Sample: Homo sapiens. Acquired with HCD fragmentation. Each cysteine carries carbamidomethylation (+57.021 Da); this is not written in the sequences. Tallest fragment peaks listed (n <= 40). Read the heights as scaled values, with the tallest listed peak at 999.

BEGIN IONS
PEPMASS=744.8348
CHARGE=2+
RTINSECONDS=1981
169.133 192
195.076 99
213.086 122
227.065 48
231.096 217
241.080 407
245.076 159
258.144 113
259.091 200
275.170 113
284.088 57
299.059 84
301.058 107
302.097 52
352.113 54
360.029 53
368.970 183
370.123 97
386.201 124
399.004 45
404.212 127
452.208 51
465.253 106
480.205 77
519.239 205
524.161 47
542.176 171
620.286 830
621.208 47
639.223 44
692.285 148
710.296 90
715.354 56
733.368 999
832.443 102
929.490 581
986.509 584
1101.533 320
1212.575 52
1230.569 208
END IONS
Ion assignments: y2 at 275.170, y3 at 404.212, y4 at 519.239, y5 at 620.286, y6 at 733.368, y7 at 832.443, y8 at 929.490, y8^2 at 465.253, y9 at 986.509, y10 at 1101.533, y11 at 1230.569, b2 at 259.091, y2-NH3 at 258.144, y3-H2O at 386.201, y6-H2O at 715.354, y11-H2O at 1212.575, b2-H2O at 241.080, b3-H2O at 370.123, b5-H2O at 542.176, b6-H2O at 639.223, a2 at 231.096, internal-ED-H2O at 227.065, internal-ED at 245.076, internal-EDG-H2O at 284.088, internal-EDG at 302.097
Hits: {"EEEDGPVLTDEQK": "99%"}
Mods: none; Chemical formula: C61H97N15O28; Calculated mass: 1487.6627 Da; Explained intensity: 81%; Source protein: ADP-ribosylation factor-like protein 6-interacting protein 4 (ARL6IP4, Q66PJ3); Location: 151-163; Taxon: Homo sapiens; Neutral mass: 1487.655 Da; Residues the ladder does not order: Q12-K13